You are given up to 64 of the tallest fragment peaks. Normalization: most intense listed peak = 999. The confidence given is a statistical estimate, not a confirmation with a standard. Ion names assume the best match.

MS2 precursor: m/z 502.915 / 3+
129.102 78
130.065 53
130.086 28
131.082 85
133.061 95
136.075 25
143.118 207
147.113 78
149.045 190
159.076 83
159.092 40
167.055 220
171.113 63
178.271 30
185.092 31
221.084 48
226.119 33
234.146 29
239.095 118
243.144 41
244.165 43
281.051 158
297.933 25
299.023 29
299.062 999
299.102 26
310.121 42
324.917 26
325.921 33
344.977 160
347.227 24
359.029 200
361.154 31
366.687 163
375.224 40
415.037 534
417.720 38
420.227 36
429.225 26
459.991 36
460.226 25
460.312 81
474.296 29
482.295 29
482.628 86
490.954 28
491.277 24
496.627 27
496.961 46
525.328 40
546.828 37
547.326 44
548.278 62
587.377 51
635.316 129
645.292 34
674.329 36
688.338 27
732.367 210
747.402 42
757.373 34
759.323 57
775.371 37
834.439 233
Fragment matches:
129.102 y1-H2O
130.086 y1-NH3
131.082 a2
147.113 y1
159.076 b2
159.092 Imm-W
366.687 y7^2
420.227 y3
548.278 y5
635.316 y6
674.329 b6
732.367 y7
757.373 b7-H2O
775.371 b7
Proposed peptide: SANKWSTPSGASWK
Confidence: firm, 99%
Mods: none | Elemental formula: C67H99N19O21 | Calculated mass: 1505.7263 Da | Intensity explained: 19% | Organism: Mus musculus | Residues whose order the peaks leave open: S1-A2, N3-S6, G10-A11, S12-W13
Looks chimeric with: GISC[Carbamidomethyl]IVVEK (2+), giving b2 171.113, y3 375.224, y4 474.296, y5 587.377, y6 747.402, y7 834.439

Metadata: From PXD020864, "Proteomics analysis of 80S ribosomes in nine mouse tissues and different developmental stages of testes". organism=Mus musculus. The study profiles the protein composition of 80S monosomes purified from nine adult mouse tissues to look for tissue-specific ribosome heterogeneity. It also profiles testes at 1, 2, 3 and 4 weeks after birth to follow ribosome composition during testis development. Sample details: material: kidney; time: adult; extract: 80S ribosome (monosome) proteins. Digest: trypsin. The mass spectrometer used was Orbitrap Fusion Lumos, with HCD as the fragmentation method.